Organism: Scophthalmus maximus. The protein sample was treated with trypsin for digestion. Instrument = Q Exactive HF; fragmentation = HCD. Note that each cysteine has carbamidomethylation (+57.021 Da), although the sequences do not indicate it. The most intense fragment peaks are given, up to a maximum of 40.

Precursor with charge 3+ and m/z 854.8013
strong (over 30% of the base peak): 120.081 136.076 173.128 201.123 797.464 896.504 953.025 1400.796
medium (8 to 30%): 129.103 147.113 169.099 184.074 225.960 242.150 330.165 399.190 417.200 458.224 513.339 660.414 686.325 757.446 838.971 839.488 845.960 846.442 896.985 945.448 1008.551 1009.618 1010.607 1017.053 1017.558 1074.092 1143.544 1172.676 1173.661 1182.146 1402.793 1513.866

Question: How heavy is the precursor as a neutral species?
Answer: 2561.382 Da, obtained as 3 × (m/z − 1.00728).

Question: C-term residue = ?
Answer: Lysine (K)

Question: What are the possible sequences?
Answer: SLTDLQLDYIDLYLVHFPVGLK
Est. probability: 0.99
Other contenders: none

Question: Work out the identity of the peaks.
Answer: y1 147.113, y5 513.339, y6 660.414, y7 797.464, y9 1009.618, y10 1172.676, y12 1400.796, y13 1513.866, y13^2 757.446, y14^2 838.971, y15^2 896.504, y16^2 953.025, y17^2 1017.053, b2 201.123, b4 417.200, y1-H2O 129.103, y17-NH3^2 1008.551, b4-H2O 399.190, a2 173.128, internal LQ 242.150, internal LTD 330.165, internal TDLQ 458.224, imm(F) 120.081, imm(Y) 136.076, y17^2 isotope 1017.558

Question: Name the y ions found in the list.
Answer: y1, y5, y6, y7, y9, y10, y12, y13, y14, y15, y16 and y17.

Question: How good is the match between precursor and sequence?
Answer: Theoretical m/z = 854.8000, thus error = +1.5 ppm.

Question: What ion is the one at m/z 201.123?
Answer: For m/z 201.123, the assignment is b2: the first 2 residues (SL), charge 1+.